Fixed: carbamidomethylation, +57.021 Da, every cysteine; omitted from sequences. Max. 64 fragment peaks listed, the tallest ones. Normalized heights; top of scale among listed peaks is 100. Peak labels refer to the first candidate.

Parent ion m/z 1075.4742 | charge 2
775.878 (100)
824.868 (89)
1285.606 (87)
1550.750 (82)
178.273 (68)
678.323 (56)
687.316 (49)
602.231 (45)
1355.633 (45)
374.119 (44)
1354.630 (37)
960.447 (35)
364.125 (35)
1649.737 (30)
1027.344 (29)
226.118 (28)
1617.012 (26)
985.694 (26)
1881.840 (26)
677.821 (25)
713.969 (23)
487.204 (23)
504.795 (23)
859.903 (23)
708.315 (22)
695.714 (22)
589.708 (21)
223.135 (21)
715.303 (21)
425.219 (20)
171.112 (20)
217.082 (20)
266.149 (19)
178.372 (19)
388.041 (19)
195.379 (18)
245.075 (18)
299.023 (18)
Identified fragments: nothing assigned
Putative peptide: no reliable match
Neutral mass: 2148.934 Da

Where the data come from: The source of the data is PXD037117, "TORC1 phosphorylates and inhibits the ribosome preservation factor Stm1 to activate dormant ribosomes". The study covers Saccharomyces cerevisiae and Homo sapiens. The data come from Orbitrap Fusion Lumos.